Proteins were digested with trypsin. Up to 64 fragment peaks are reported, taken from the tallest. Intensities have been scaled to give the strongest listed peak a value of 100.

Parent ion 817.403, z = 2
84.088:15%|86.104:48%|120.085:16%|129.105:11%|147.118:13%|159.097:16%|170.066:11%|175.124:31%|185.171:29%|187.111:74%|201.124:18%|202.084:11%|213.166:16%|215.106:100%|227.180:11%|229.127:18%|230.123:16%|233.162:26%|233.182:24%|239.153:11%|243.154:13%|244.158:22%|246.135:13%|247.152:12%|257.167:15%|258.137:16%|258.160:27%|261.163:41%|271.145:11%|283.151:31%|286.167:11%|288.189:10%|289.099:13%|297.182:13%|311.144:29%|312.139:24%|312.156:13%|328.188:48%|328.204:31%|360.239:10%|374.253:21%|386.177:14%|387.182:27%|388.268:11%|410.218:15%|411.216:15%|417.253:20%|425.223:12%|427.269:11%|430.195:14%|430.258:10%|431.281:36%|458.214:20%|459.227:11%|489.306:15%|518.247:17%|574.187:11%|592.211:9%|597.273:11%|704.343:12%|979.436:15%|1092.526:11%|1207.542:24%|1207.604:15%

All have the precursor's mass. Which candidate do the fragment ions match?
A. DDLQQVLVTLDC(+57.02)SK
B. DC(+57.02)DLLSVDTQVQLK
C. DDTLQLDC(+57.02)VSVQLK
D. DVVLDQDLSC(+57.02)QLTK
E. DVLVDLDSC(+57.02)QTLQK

E, which is DVLVDLDSC(+57.02)QTLQK. The number of matched b and y ions is 1 for A, 2 for B, 2 for C, 7 for D and 9 for E.

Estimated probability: 0.99
Fragment matches: 129.105 [y1-H2O], 147.118 [y1], 187.111 [a2], 215.106 [b2], 257.167 [y2-H2O], 258.137 [y2-NH3], 328.188 [b3], 388.268 [y3], 427.269 [b4], 489.306 [y4], 979.436 [y8], 1092.526 [y9], 1207.542 [y10]